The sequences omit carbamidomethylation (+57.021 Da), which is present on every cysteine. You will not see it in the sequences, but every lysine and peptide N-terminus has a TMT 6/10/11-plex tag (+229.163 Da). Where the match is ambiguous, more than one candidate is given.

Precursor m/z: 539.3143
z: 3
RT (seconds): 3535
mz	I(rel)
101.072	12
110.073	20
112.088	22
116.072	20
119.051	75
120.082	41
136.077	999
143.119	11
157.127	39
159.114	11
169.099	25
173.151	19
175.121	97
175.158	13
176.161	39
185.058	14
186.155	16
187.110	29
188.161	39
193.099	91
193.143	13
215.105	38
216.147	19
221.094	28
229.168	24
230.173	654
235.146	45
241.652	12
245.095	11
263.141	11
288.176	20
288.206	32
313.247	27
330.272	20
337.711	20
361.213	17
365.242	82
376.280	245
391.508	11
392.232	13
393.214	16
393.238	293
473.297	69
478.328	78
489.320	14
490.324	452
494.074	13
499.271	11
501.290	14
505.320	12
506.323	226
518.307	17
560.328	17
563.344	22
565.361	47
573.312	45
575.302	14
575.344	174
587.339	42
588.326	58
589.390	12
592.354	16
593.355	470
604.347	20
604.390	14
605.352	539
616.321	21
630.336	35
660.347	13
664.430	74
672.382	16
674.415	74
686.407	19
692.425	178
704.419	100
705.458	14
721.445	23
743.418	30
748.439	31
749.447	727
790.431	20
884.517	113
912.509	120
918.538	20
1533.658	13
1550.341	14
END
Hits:
- YISVGYVDNK (confidence 99%)
Modified residues: only the fixed ones
Formula: C69[13C]8H120N14[15N]2O21
Theoretical neutral mass: 1614.9023 Da
Error: +11.6 ppm
Peak annotations:
  136.077 Imm-Y
  159.114 int SV-CO
  169.099 int SV-H2O
  187.110 int SV
  193.099 int GY-CO
  215.105 int VD
  221.094 int GY
  230.173 intact tag
  235.146 int YV-CO
  263.141 int YV
  365.242 a1
  376.280 y1
  393.238 b1
  473.297 y2-NH3
  478.328 a2
  490.324 y2
  506.323 b2
  565.361 a3
  575.344 b3-H2O
  587.339 y3-H2O
  588.326 y3-NH3
  593.355 b3
  605.352 y3
  664.430 a4
  674.415 b4-H2O
  686.407 y4-H2O
  692.425 b4
  704.419 y4
  749.447 b5
  884.517 a6
  912.509 b6

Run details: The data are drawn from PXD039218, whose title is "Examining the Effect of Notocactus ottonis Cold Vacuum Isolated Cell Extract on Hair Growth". Sample conditions: organism: Mus musculus; material: skin; treatment: vehicle (propylene glycol, ethanol, water); time: 1 week; fraction: 4. Proteolysis was carried out with trypsin. Fragmentation: HCD; instrument: Q Exactive.